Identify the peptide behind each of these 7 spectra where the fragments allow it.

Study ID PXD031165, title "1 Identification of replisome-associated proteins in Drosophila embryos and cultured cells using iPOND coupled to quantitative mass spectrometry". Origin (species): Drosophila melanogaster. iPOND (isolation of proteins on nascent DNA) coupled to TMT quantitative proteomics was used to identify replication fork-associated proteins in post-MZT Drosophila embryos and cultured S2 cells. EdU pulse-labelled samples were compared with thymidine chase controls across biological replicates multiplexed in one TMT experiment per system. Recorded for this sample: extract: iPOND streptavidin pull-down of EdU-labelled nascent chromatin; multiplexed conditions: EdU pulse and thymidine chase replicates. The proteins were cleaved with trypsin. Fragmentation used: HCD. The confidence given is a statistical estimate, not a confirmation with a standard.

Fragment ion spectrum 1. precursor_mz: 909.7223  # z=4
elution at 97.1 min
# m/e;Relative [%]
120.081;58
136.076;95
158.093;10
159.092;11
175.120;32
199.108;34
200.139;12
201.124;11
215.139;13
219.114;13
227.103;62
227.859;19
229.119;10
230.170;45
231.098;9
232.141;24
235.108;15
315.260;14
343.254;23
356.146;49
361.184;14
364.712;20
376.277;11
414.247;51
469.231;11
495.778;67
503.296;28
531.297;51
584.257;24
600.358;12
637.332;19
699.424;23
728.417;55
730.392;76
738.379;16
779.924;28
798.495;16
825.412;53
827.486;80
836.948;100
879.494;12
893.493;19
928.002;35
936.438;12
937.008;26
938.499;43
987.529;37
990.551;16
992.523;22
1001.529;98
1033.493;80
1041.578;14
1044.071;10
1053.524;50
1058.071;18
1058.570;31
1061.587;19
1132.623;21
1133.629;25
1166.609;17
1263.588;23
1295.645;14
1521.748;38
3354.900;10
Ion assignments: y1 +R at 175.120, y2 +G at 232.141, y3 +E at 361.184, y5 +YI at 637.332, y6 +T at 738.379, y7 +S at 825.412, y8 +L at 938.499, y9 +D at 1053.524, y10 +I at 1166.609, y11 +E at 1295.645, y13 +PE at 1521.748, b1 +(+229.16)-I at 343.254, b4 +LNE at 699.424, b5 +V at 798.495, b7 +QD at 1041.578, b10²⁺ +RFD at 730.392, b11²⁺ +V at 779.924, b12²⁺ +N at 836.948, b13²⁺ +I at 893.493, b14²⁺ +S at 937.008, b15²⁺ +E at 1001.529, b16²⁺ +L at 1058.071, y1-NH3 at 158.093, b14-H2O²⁺ at 928.002, b15-H2O²⁺ at 992.523, a1 at 315.260, int(PE-CO) at 199.108, int(IS) at 201.124, int(PE) at 227.103, int(EV) at 229.119, int(PEE) at 356.146, int(ELPE) at 469.231, int(PEEID) at 584.257, imm. F at 120.081, imm. Y at 136.076, intact tag at 230.170, b16²⁺ M+1 at 1058.570
Proposed peptides: {"(+229.16)-ILNEVQDRFDVNISELPEEIDLSTYIEGR": "very high"}
Modifications: a TMT 6/10/11-plex tag on the N-terminus; Matched intensity: 64%; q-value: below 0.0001; From protein: ATP-dependent RNA helicase WM6 (Hel25E, Q27268); Residues: 396-424; Order not fixed by the main ion series: L2-E4, Q6-D7, R8-D10, P17-E18, Y25-I26

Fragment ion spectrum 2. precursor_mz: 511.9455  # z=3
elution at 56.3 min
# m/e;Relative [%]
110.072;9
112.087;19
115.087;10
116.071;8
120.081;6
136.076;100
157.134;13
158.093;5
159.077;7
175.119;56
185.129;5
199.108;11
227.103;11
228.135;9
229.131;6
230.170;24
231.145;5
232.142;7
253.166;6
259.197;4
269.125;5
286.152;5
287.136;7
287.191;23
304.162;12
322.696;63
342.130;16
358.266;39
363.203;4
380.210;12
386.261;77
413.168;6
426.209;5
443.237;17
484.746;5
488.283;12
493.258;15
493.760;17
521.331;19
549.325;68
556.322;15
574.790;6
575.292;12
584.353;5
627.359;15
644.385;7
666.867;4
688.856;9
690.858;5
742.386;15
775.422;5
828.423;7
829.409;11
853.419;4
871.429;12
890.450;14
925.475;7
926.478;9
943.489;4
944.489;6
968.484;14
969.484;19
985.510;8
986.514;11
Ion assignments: y1 +R at 175.119, y2 +E at 304.162, y5 +ALR at 644.385, y5²⁺ at 322.696, y6²⁺ +D at 380.210, y8 +PE at 985.510, y8²⁺ at 493.258, y9²⁺ +Y at 574.790, b1 +(+229.16)-G at 287.191, b2 +V at 386.261, b3 +Y at 549.325, b5 +PE at 775.422, b6 +D at 890.450, y1-NH3 at 158.093, y2-H2O at 286.152, y2-NH3 at 287.136, y3-NH3 at 443.237, y4-NH3 at 556.322, y5-NH3 at 627.359, y6-NH3 at 742.386, y7-NH3 at 871.429, y8-NH3 at 968.484, y8-NH3²⁺ at 484.746, a1 at 259.197, a2 at 358.266, a3 at 521.331, int(AL-CO) at 157.134, int(AL) at 185.129, int(PE-CO) at 199.108, int(PE) at 227.103, int(PED) at 342.130, int(PEDA) at 413.168, imm. R-NH3 at 112.087, imm. Y at 136.076, intact tag at 230.170, y8²⁺ M+1 at 493.760
Proposed peptides: {"(+229.16)-GVYPEDALRER": "very high"}
Modifications: a TMT 6/10/11-plex tag on the N-terminus; Matched intensity: 78%; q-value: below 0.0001; From protein: MICOS complex subunit Mic60 (Mitofilin, P91928); Residues: 605-615; Order not fixed by the main ion series: P4-E5, A7-R9

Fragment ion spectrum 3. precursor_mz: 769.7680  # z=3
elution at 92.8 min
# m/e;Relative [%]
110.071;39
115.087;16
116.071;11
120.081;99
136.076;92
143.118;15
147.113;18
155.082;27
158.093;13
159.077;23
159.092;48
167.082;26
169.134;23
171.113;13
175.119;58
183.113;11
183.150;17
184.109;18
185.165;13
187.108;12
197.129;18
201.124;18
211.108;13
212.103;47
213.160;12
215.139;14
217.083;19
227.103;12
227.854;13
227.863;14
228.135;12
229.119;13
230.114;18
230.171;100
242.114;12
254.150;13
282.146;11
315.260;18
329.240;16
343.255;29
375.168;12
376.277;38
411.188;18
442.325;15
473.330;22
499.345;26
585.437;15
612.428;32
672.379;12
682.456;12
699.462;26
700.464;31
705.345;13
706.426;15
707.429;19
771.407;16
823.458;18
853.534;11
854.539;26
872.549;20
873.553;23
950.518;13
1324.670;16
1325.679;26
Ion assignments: y1 +R at 175.119, y6 at 706.426, b1 +(+229.16)-L at 343.255, b2 +V at 442.325, b3 +G at 499.345, b4 +L at 612.428, b5 +S at 699.462, y1-NH3 at 158.093, b7-H2O at 853.534, a1 at 315.260, int(PNY) at 375.168, imm. F at 120.081, imm. Y at 136.076, intact tag at 230.171
Proposed peptides: {"(+229.16)-LVGLSATLPNYQDVATFLR": "high"}
Modifications: a TMT 6/10/11-plex tag on the N-terminus; Matched intensity: 37%; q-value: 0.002; From protein: U5 small nuclear ribonucleoprotein 200 kDa helicase (Brr2, Q9VUV9); Residues: 648-666; Order not fixed by the main ion series: A6-D13, V14-L18

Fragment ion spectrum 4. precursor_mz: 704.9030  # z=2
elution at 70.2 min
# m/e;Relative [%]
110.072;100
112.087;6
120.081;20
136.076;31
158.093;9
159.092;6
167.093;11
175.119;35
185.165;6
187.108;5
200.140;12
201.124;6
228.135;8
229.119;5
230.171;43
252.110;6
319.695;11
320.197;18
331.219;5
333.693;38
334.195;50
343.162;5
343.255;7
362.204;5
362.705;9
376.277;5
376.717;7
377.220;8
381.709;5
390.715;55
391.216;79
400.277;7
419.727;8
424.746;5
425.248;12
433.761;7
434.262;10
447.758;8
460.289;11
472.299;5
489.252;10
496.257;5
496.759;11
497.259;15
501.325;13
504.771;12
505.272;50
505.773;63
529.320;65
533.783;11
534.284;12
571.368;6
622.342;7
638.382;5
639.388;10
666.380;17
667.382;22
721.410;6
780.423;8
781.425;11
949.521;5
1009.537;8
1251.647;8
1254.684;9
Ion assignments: y1 +R at 175.119, y4 +TLA at 460.289, b1 +(+229.16)-T at 331.219, b3 +QY at 622.342, b4 +V at 721.410, b6 +LD at 949.521, y1-NH3 at 158.093, imm. R-NH3 at 112.087, imm. Y at 136.076, intact tag at 230.171
Proposed peptides: {"(+229.16)-TQYVLDTLAR": "high"}
Modifications: a TMT 6/10/11-plex tag on the N-terminus; Matched intensity: 15%; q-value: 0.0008; From protein: Mediator of RNA polymerase II transcription subunit 17 (MED17, Q9VEC1); Residues: 436-445; Order not fixed by the main ion series: Q2-Y3, L5-D6, T7-A9

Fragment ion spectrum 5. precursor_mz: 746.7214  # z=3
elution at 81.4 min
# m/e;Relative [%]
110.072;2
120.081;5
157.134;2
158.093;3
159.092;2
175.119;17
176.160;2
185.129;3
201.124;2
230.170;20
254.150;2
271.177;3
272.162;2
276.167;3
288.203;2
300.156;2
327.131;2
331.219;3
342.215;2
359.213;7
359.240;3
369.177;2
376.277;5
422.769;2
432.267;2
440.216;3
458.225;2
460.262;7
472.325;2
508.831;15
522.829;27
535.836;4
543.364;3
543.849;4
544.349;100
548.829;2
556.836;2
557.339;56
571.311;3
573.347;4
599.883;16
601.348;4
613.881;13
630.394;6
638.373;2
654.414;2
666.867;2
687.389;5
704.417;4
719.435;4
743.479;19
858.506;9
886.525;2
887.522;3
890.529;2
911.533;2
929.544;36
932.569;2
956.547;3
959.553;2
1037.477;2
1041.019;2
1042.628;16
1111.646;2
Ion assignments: y1 +R at 175.119, y2 +T at 276.167, y8 at 1037.477, b3²⁺ +(+229.16)-K(+229.16)QE at 422.769, b6²⁺ +LED at 601.348, b7²⁺ +M at 666.867, y1-NH3 at 158.093, intact tag at 230.170
Proposed peptides: {"(+229.16)-K(+229.16)QELEDMMQELETR": "high"}
Modifications: a TMT 6/10/11-plex tag on the N-terminus and a TMT 6/10/11-plex tag on K1; Matched intensity: 11%; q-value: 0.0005; Order not fixed by the main ion series: K1-E3, L4-D6, M8-E12

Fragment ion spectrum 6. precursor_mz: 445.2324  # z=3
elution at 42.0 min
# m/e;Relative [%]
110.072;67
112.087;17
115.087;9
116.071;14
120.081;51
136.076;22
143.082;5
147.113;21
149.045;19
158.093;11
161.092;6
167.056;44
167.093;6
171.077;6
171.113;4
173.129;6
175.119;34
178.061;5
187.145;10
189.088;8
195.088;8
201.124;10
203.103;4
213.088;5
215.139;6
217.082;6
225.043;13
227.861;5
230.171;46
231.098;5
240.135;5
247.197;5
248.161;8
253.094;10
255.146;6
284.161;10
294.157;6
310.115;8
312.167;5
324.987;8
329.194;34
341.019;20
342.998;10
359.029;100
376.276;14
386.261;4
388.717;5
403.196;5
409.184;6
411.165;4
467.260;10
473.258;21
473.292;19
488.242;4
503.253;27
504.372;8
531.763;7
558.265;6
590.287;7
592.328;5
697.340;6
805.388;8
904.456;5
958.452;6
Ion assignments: y1 +R at 175.119, y3 +GP at 329.194, y5 +ND at 558.265, y9²⁺ at 488.242, b3 +(+229.16)-EGG at 473.258, b5²⁺ +FR at 388.717, b7²⁺ +ND at 503.253, b8²⁺ +G at 531.763, y1-NH3 at 158.093, y2-NH3 at 255.146, y3-NH3 at 312.167, y6-NH3 at 697.340, y9-NH3 at 958.452, imm. R-NH3 at 112.087, imm. F at 120.081, intact tag at 230.171
Proposed peptides: {"(+229.16)-EGGFRNDGPR": "very high"}
Modifications: a TMT 6/10/11-plex tag on the N-terminus; Matched intensity: 32%; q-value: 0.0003; Order not fixed by the main ion series: F4-R5, N6-D7

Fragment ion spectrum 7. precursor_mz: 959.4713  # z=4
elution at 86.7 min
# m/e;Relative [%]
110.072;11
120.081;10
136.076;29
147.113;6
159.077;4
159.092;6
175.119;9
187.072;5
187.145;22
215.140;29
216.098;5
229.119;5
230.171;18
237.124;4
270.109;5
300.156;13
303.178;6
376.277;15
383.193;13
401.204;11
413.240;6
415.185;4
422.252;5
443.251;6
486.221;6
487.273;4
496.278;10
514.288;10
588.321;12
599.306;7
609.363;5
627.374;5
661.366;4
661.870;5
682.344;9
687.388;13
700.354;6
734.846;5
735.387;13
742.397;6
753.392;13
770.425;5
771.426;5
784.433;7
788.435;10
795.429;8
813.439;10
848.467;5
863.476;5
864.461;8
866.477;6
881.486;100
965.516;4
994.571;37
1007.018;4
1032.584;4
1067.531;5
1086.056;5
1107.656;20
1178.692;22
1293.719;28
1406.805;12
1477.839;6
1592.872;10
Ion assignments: y1 +K(+229.16) at 376.277, b3 +(+229.16)-GEA at 487.273, b4 +T at 588.321, b5 +V at 687.388, b6 +T at 788.435, b6-H2O at 770.425, imm. F at 120.081, imm. Y at 136.076, imm. W at 159.092, intact tag at 230.171
Proposed peptides: {"(+229.16)-GEATVTYDDTNAAQSAIEWFDGRDFNGNAIK(+229.16)": "low"}